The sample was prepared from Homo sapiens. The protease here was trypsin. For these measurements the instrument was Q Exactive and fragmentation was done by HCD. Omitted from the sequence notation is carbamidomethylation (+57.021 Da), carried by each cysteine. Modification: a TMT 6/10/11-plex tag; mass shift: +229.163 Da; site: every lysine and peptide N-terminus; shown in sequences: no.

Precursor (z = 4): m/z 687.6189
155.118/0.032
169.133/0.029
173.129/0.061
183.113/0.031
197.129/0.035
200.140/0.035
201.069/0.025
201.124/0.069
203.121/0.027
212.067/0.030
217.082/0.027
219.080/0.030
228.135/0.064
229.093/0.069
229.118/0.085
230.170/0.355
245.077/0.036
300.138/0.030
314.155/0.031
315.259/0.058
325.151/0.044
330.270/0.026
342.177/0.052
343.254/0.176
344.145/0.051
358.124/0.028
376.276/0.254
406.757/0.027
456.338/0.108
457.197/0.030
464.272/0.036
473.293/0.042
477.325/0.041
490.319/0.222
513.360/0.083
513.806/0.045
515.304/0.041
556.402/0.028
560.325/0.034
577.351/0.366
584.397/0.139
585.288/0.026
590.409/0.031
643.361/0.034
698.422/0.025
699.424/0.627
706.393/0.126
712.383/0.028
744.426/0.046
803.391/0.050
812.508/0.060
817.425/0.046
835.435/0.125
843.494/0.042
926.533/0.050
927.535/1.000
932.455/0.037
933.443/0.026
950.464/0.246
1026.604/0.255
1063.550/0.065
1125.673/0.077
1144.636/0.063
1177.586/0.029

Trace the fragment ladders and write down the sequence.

Converting the precursor at m/z 687.6189 (4+) to neutral mass gives 2746.446 Da.

From the C-terminus, the y series, with water plus one proton (19.018) as its origin:
y1 376.276: +357.258 = K(+229.16)
y2 490.319: +114.043 = N
y3 577.351: +87.032 = S
y4 706.393: +129.042 = E
y5 835.435: +129.042 = E
y6 950.464: +115.029 = D
y7 1063.550: +113.086 = L/I
y8 1177.586: +114.036 = N
Subtracting the last y ion from MH+: 1569.87 = a gap of unknown composition

b-ion ladder, read starting at the N-terminus, from a single proton (1.007):
b1 343.254: +342.247 = L/I with the terminal +229.16
b2 456.338: +113.084 = L/I
b3 513.360: +57.022 = G
b4 584.397: +71.037 = A
b5 699.424: +115.027 = D
b6 812.508: +113.084 = L/I
b7 927.535: +115.027 = D
b8 1026.604: +99.069 = V
b9 1125.673: +99.069 = V

Between the cleavages of b 1125.673 and y 1177.586, by the precursor mass: 445.20 = a gap of unknown composition

That gives LLGADLDVV[445.20 Da]NLDEESNK; these steps do not settle the rest. I and L are not distinguished.

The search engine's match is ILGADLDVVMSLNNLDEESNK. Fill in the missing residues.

445.20 Da is MSLN, whose residues add up to 445.200.
The whole peptide comes to 2746.446 Da, against 2746.446 measured.

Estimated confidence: firm, 99%
Fragment ions: int(SL-CO) at 173.129, int(SL-H2O) at 183.113, int(LN-CO) at 200.140, int(MS-H2O) at 201.069, int(SL) at 201.124, int(ES) at 217.082, int(MS) at 219.080, int(LN) at 228.135, int(NN) at 229.093, int(DL) at 229.118, intact tag at 230.170, int(DE) at 245.077, a1 at 315.259, int(LNN) at 342.177, b1 at 343.254, int(DLD) at 344.145, y1 at 376.276, b2 at 456.338, y2-NH3 at 473.293, y2 at 490.319, b3 at 513.360, a4 at 556.402, y3-NH3 at 560.325, y3 at 577.351, b4 at 584.397, b5 at 699.424, y4 at 706.393, y12-NH3++ at 803.391, b6 at 812.508, y5-H2O at 817.425, y5 at 835.435, b7 at 927.535, y6-H2O at 932.455, y6-NH3 at 933.443, y6 at 950.464, b8 at 1026.604, y7 at 1063.550, b9 at 1125.673, y8 at 1177.586